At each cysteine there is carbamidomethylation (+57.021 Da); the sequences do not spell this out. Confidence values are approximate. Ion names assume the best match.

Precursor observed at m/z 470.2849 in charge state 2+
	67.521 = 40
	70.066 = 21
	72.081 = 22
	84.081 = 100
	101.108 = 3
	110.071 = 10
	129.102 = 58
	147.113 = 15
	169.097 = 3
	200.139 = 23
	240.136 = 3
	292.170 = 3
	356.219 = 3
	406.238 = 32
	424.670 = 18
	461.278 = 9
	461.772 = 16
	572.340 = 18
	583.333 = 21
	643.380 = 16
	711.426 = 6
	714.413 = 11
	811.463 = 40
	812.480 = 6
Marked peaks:
147.11 → y1 +K
572.34 → y5
643.38 → y6 +A
714.41 → y7 +A
811.46 → y8 +P
406.24 → y8^2
129.10 → y1-H2O
101.11 → a1
461.28 → precursor-H2O^2
461.77 → precursor-NH3^2
169.10 → internal PA
240.14 → internal PAA
70.07 → P immonium
72.08 → V immonium
84.08 → K-NH3 immonium
Top candidate: KPAAPTQVK
P(correct): 99%
PTMs: none | Bonds covered: 5 of 8 | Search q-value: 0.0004 | Protein: ABC-type transport auxiliary lipoprotein component domain-containing protein (PP_4911, Q88DB6) | Species: Pseudomonas putida | Residues whose order the peaks leave open: P5-V8

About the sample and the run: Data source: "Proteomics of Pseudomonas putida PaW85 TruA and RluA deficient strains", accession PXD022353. The sample was sourced from Pseudomonas putida KT2440. Conditions of this sample: strain: PaW85 (KT2440 isogenic); material: whole cells; genotype: truA deletion; medium: M9 glucose + casamino acids; time: mid-log phase. The sample was digested using trypsin. Spectrometer: LTQ Orbitrap XL.